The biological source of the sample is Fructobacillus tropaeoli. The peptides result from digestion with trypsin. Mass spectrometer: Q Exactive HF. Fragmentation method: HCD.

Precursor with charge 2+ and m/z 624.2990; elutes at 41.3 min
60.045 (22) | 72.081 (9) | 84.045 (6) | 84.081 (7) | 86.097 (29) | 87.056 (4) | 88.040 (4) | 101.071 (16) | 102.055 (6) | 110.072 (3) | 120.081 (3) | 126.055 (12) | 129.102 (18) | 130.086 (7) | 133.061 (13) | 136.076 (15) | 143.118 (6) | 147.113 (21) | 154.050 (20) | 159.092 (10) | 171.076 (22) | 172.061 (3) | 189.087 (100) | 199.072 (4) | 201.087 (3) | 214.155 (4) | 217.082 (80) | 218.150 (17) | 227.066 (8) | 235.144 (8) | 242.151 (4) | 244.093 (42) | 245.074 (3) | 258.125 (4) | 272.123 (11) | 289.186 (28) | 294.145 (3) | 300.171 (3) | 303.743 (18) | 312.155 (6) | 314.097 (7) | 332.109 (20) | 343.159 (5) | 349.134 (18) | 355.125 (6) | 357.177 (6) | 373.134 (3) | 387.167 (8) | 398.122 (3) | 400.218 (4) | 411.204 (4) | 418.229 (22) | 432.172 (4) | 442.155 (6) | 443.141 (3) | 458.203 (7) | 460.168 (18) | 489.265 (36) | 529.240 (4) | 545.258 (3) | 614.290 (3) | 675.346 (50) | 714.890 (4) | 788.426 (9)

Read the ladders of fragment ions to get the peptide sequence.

The precursor ion at m/z 624.2990 carries charge 2+, so its neutral mass is 1246.583 Da.

y ladder from the C-terminus, baseline water + proton = 19.018:
y1 147.113: +128.095 = K
y2 218.150: +71.037 = A
y3 289.186: +71.036 = A
y4 418.229: +129.043 = E
y5 489.265: +71.036 = A
y6 675.346: +186.081 = W
y7 788.426: +113.080 = L/I
From the last y ion up to MH+: 459.16 = an unread stretch

The b series is read from the N-terminus and starts from a proton (1.007):
b2 217.082: +216.075 = a gap that may be C + L/I, or D + T, or E + S (this step gives no order)
b3 332.109: +115.027 = D
b4 460.168: +128.059 = Q

From these steps alone: <gap 216.075>DQLWAEAAK. L stands for leucine or isoleucine, which have the same mass.

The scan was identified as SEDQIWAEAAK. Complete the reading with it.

The gap of 216.075 is SE, calculated 216.075.
Calculated mass 1246.583 Da; observed 1246.583 Da.

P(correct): 99%
Marked peaks:
147.113 y1
218.150 y2
289.186 y3
418.229 y4
489.265 y5
675.346 y6
788.426 y7
217.082 b2
332.109 b3
460.168 b4
129.102 y1-H2O
130.086 y1-NH3
400.218 y4-H2O
199.072 b2-H2O
314.097 b3-H2O
442.155 b4-H2O
443.141 b4-NH3
60.045 a1
189.087 a2
432.172 a4
201.087 int AE
214.155 int QI-CO
242.151 int QI
244.093 int DQ
258.125 int WA
272.123 int AEA
300.171 int IW
343.159 int AEAA
355.125 int EDQ-H2O
357.177 int DQI
373.134 int EDQ
387.167 int WAE
458.203 int WAEA
84.045 immonium E-H2O
84.081 immonium K-NH3
86.097 immonium L/I
88.040 immonium D
101.071 immonium Q
102.055 immonium E
159.092 immonium W